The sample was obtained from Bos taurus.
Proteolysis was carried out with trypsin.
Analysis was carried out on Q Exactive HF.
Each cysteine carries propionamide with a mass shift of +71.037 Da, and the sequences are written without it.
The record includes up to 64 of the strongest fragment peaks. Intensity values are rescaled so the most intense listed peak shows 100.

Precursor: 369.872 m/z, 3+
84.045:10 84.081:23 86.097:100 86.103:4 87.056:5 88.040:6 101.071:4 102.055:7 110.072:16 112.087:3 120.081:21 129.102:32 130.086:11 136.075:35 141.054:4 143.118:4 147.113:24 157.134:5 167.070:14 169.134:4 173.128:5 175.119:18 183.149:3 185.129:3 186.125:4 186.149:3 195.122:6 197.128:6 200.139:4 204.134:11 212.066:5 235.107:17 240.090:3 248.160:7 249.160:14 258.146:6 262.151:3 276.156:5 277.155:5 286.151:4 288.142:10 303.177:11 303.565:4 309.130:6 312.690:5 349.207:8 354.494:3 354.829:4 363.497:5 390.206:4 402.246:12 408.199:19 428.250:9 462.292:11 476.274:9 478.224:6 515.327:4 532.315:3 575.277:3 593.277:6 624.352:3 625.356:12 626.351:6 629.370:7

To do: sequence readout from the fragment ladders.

The 3+ precursor at m/z 369.872 corresponds to a neutral mass of 1106.594 Da.

y ions, from the C-terminus, starting at water plus a proton (19.018):
y1 175.119: +156.101 = R
y2 303.177: +128.058 = Q
y3 402.246: +99.069 = V
y4 515.327: +113.081 = L/I
y5 629.370: +114.043 = N
Spacing between the final y ion and MH+: 478.23 = residues left unassigned

b series (read from the N-terminus; start 1.007, a proton):
b(n) 309.130: +308.123 = residues left unassigned
b(n) 408.199: +99.069 = V
b(n) 593.277: +185.078 = a mass that would fit A + N, or G + Q

b 408.199 plus y 629.370 differs from the neutral mass plus two protons by 71.04 = A

Result: [308.123 Da]VANLVQR, incomplete where a mass is shown. Leu and Ile weigh the same, so both are written L.

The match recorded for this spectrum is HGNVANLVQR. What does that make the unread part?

308.123 Da is HGN, whose residues add up to 308.123.
Whole peptide: calculated 1106.594 Da, measured 1106.594.

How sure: 0.99
Fragment annotation:
84.045 → immonium Q-NH3
86.097 → immonium L/I
87.056 → immonium N
101.071 → immonium Q
110.072 → immonium H
112.087 → immonium R-NH3
175.119 → y1
286.151 → y2-NH3
303.177 → y2
309.130 → b3
402.246 → y3
408.199 → b4
515.327 → y4
593.277 → b6
629.370 → y5